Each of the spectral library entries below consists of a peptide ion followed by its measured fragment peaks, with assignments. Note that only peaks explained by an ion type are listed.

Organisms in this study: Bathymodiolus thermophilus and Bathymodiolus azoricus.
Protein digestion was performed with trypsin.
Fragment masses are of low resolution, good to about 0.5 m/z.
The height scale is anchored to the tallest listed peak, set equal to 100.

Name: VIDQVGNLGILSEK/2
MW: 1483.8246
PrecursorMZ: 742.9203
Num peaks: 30
363.24 18 y(3)
364.22 6 y(3) iso1
456.26 9 b(4)
458.33 10 y(4)-H2O
476.34 25 y(4)
538.42 5 b(5)-NH3
555.28 30 b(5)
589.33 6 y(5)
637.07 19 y(12)^2+
646.39 31 y(6)
647.47 8 y(6) iso1
693.55 16 y(13)^2+
726.40 13 b(7)
733.91 45 precursor-H2O^2+
759.52 10 y(7)
822.35 5 b(8)-NH3
839.60 8 b(8)
873.53 8 y(8)
874.60 6 y(8) iso1
930.51 100 y(9)
931.50 28 y(9) iso1
1009.57 11 b(10)
1010.57 6 b(10) iso1
1029.60 24 y(10)
1030.62 7 y(10) iso1
1105.64 7 b(11)-NH3
1122.67 13 b(11)
1123.72 11 b(11) iso1
1157.56 5 y(11)
1272.67 12 y(12)
P(correct): 0.99

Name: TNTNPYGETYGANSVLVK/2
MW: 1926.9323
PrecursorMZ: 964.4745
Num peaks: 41
359.39 14 y(3)
413.23 11 b(4)-H2O
431.31 9 b(4)
458.43 6 y(4)
545.39 7 y(5)
659.45 21 y(6)
674.34 11 b(6)-NH3
691.41 8 b(6)
730.56 12 y(7)
748.41 6 b(7)
749.67 49 y(14)^2+
787.51 62 y(8)
788.50 21 y(8) iso1
806.36 7 y(15)^2+
847.95 7 y(16)-H2O^2+
857.28 10 y(16)^2+
859.44 12 b(8)-H2O
860.39 18 b(8)-NH3
950.53 38 y(9)
951.50 21 y(9) iso1
955.62 42 precursor-H2O^2+
1051.57 52 y(10)
1052.55 35 y(10) iso1
1123.59 6 b(10)-H2O
1124.49 17 b(10)-NH3
1125.59 7 b(10)-NH3 iso1
1141.56 10 b(10)
1142.42 7 b(10) iso1
1180.63 20 y(11)
1181.66 14 y(11) iso1
1237.66 36 y(12)
1238.67 29 y(12) iso1
1400.78 6 y(13)
1480.81 8 y(14)-NH3
1497.77 94 y(14)
1498.76 100 y(14) iso1
1552.74 8 b(15)-NH3
1569.75 9 b(15)
1570.65 6 b(15) iso1
1764.84 8 b(17)-NH3
1781.88 6 b(17)
P(correct): 0.99

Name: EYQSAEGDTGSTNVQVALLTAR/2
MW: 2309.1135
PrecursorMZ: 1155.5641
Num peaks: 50
347.37 20 y(3)
460.40 34 y(4)
573.34 30 y(5)
579.39 14 b(5)
644.52 82 y(6)
645.59 21 y(6) iso1
708.31 12 b(6)
743.58 45 y(7)
744.60 21 y(7) iso1
871.62 100 y(8)
872.66 41 y(8) iso1
970.72 36 y(9)
971.64 24 y(9) iso1
981.38 21 b(9)
1009.86 17 y(20)^2+
1020.46 17 b(10)-H2O
1084.86 31 y(10)
1085.69 21 y(10) iso1
1107.50 12 b(11)-H2O
1185.75 53 y(11)
1186.76 33 y(11) iso1
1272.83 23 y(12)
1273.85 16 y(12) iso1
1329.84 83 y(13)
1330.83 59 y(13) iso1
1340.54 13 b(13)
1421.64 29 b(14)-H2O
1422.74 21 b(14)-H2O iso1
1430.83 75 y(14)
1431.92 45 y(14) iso1
1439.69 38 b(14)
1440.64 16 b(14) iso1
1545.91 14 y(15)
1546.79 13 y(15) iso1
1549.72 12 b(15)-H2O
1567.75 16 b(15)
1568.91 14 b(15) iso1
1602.92 66 y(16)
1603.88 59 y(16) iso1
1648.88 34 b(16)-H2O
1666.83 31 b(16)
1667.86 17 b(16) iso1
1732.12 41 y(17)
1733.05 32 y(17) iso1
1850.97 20 b(18)
1851.92 23 b(18) iso1
1890.18 15 y(19)
1891.13 13 y(19) iso1
1964.00 24 b(19)
1964.98 19 b(19) iso1
P(correct): 0.99

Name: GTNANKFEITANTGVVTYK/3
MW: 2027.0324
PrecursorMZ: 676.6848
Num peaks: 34
310.26 9 y(2)
467.79 12 y(9)-H2O^2+
488.28 18 b(9)^2+
510.30 27 y(4)
527.28 9 y(10)^2+
529.92 45 b(10)-H2O^2+
538.64 43 b(10)^2+
565.37 100 b(11)-H2O^2+
574.38 49 b(11)^2+
586.40 9 b(6)
609.40 10 y(5)
622.55 12 b(12)-H2O^2+
631.50 32 b(12)^2+
666.43 92 y(6)
749.55 11 y(7)-H2O
760.10 27 b(15)^2+
767.42 19 y(7)
768.54 9 y(7) iso1
800.60 26 b(16)-H2O^2+
809.57 62 b(16)^2+
860.09 27 b(17)^2+
862.41 31 b(8)
863.45 53 y(8)-H2O
881.48 90 y(8)
882.43 25 y(8) iso1
934.53 21 y(9)-H2O
935.53 27 y(17)^2+ or y(9)-NH3
952.54 30 y(9)
975.51 32 b(9)
976.50 11 b(9) iso1
1036.52 18 y(10)-NH3
1053.63 12 y(10)
1076.59 12 b(10)
1147.56 12 b(11)
P(correct): 0.99

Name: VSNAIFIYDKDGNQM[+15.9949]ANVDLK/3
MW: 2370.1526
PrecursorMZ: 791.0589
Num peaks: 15
372.33 4 b(4)
485.31 9 b(5)
610.93 3 y(11)^2+
632.37 5 b(6)
675.01 4 y(12)^2+
719.57 3 b(13)^2+
729.52 17 y(19)^3+
745.45 3 b(7)
814.11 26 y(14)^2+
870.67 26 y(15)^2+
944.23 100 y(16)^2+
999.20 4 b(18)^2+
1000.71 34 y(17)^2+
1048.62 3 y(9)
1093.34 12 y(19)^2+
P(correct): 0.99